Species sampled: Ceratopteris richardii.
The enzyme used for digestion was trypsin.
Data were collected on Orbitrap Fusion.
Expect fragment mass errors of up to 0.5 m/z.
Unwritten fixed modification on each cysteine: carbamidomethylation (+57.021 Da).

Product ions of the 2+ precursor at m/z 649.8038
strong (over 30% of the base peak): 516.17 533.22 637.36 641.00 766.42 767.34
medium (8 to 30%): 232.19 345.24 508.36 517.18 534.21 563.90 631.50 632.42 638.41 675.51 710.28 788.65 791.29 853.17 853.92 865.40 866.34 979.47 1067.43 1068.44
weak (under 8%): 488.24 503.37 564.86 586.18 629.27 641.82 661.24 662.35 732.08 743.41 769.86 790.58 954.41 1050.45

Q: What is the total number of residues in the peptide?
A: Its length is 11 residues.

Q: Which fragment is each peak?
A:
* 766.42 = y6
* 641.00 = p-H2O++
* 533.22 = b5
* 767.34 = y6 isotope
* 637.36 = y5
* 516.17 = b5-NH3
* 563.90 = y9++
* 1067.43 = b9
* 865.40 = y7
* 508.36 = y4
* 791.29 = b7
* 345.24 = y3
* 979.47 = y8
* 638.41 = y5 isotope
* 1068.44 = b9 isotope
* 232.19 = y2
* 534.21 = b5 isotope
* 517.18 = b5-NH3 isotope
* 866.34 = y7 isotope
* 954.41 = b8
* 1050.45 = b9-NH3

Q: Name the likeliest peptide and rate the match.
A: GDFNVEEYLGR, probability 99%

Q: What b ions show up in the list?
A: b5, b7, b8 and b9.

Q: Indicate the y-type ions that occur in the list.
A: y2, y3, y4, y5, y6, y7, y8 and y9.

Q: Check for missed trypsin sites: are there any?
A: There are none.

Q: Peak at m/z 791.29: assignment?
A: The peak at m/z 791.29 belongs to b7, i.e. the first 7 residues (GDFNVEE), charge 1+.